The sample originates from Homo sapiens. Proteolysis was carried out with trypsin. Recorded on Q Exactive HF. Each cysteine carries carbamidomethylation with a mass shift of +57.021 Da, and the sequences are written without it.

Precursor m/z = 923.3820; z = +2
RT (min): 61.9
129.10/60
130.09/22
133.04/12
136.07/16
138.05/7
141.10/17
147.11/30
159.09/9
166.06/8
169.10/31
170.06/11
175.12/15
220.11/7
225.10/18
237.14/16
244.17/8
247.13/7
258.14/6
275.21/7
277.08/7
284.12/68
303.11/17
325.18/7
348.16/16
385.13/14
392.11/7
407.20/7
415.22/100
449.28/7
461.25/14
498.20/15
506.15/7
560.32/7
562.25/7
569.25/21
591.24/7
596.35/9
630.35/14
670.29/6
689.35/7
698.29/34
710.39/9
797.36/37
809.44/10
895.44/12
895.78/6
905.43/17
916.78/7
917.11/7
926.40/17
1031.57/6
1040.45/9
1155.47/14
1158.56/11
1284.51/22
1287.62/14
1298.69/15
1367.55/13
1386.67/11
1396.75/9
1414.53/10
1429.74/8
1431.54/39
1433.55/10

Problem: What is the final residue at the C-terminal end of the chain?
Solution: Leucine or isoleucine, symbol L/I.

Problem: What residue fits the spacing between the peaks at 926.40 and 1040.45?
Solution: The gap amounts to 114.05; the matching residue is asparagine (N) at residue mass 114.04.

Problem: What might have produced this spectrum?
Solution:
1) SHCIAEVENDEM(ox)PADL, secure, 99%

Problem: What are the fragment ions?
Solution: 133.04 -> Imm-C(cam); 225.10 -> b2; 247.13 -> y2; 284.12 -> int(PAD); 385.13 -> b3; 392.11 -> int(DEM(ox)); 415.22 -> y4; 506.15 -> int(NDEM(ox)); 562.25 -> y5; 569.25 -> b5; 670.29 -> a6; 698.29 -> b6; 797.36 -> b7; 926.40 -> b8; 1040.45 -> b9; 1155.47 -> b10; 1284.51 -> b11; 1367.55 -> b12-64; 1414.53 -> b12-17; 1431.54 -> b12